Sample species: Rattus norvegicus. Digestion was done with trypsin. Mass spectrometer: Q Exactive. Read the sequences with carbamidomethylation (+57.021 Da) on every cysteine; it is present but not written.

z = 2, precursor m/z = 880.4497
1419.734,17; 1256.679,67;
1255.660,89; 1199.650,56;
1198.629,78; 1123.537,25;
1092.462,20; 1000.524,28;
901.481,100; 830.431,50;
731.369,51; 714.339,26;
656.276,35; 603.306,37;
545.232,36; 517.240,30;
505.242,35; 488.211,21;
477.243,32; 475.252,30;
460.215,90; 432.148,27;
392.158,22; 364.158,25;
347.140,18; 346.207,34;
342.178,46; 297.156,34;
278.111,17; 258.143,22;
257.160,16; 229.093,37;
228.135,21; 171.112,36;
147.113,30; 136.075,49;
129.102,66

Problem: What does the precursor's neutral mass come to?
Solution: Taking the proton mass 1.00728 off the m/z and then multiplying by 2 gives 1758.885 Da.

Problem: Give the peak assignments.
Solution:
147.113: y1
346.207: y3
475.252: y4
603.306: y5
731.369: y6
830.431: y7
901.481: y8
1000.524: y9
1198.629: y11
1255.660: y12
171.112: b2
228.135: b3
342.178: b4
505.242: b5
129.102: y1-H2O
257.160: y2-H2O
258.143: y2-NH3
714.339: y6-NH3
488.211: b5-NH3
545.232: b6-NH3
477.243: a5
229.093: internal GGN
278.111: internal NY
392.158: internal GGNY
136.075: immonium Y

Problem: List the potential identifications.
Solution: LGGNYGPTVAVQQEAQK
Reliability: 99%

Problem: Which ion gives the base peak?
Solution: Identity of m/z 901.481: y8 - the last 8 residues (AVQQEAQK), charge 1+.